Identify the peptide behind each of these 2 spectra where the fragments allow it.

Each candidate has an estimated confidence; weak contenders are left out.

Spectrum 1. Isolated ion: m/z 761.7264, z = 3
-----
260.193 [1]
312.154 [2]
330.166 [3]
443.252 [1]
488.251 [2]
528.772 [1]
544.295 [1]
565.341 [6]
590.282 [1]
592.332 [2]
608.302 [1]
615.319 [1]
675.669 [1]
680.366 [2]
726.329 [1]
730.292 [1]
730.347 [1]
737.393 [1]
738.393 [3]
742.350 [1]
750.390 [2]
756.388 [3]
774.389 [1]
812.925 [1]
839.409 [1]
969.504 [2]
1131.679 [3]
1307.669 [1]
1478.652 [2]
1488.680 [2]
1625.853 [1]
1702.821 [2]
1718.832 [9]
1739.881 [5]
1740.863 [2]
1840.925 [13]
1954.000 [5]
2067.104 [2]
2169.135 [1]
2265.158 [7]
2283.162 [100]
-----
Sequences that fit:
* DTLLTN[Deamidated]KHVVDATHGDPHALK 0.98
Molecular formula: C99H159N29O33
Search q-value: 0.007
Observed mass: 2282.157 Da
Fragment annotation: 260.19 is y2, 312.15 is b3-H2O, 330.17 is b3, 443.25 is b4, 488.25 is y9++, 544.30 is b5, 565.34 is y5, 680.37 is y6, 737.39 is y7, 812.93 is y15++, 1718.83 is b16, 1739.88 is y16, 1840.93 is y17, 1954.00 is y18, 2067.10 is y19, 2283.16 is p

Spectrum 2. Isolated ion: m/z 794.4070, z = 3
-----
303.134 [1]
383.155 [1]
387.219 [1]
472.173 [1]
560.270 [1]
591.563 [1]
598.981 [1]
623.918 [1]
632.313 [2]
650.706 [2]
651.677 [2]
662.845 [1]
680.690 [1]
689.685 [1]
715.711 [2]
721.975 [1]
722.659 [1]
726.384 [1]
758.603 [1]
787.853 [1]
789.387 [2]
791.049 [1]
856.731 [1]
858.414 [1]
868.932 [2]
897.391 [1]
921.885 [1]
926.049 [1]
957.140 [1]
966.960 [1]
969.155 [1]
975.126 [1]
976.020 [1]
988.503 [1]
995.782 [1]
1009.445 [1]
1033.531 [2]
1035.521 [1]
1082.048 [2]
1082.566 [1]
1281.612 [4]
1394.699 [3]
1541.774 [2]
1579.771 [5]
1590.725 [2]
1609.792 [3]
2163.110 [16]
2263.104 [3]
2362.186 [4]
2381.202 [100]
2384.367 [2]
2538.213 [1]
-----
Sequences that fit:
* AFPTTKTYFSHIDVSPGSAQVK 0.70
* something unlisted 0.30
Observed mass: 2380.199 Da
Fragment annotation: 387.22 is y8++, 632.31 is b11-H2O++, 662.85 is y13++, 1033.53 is y19++, 1082.05 is y20++, 1082.57 is y11-H2O, 1281.61 is b11, 1394.70 is b12, 2163.11 is y20, 2381.20 is p

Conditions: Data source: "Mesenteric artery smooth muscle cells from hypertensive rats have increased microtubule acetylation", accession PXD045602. The sample comes from Rattus norvegicus. The study asks whether microtubule acetylation in mesenteric artery smooth muscle is altered in spontaneously hypertensive rats compared with normotensive rats. Mesenteric arteries were immunoprecipitated with anti-acetylated tubulin antibodies and analysed by mass spectrometry. Functional tests used the HDAC-6 inhibitor tubacin. The protease used was trypsin. Source instrument: timsTOF Pro. Peaks come from MaxQuant's processed lists, in which most multiply charged fragments are given as 1+.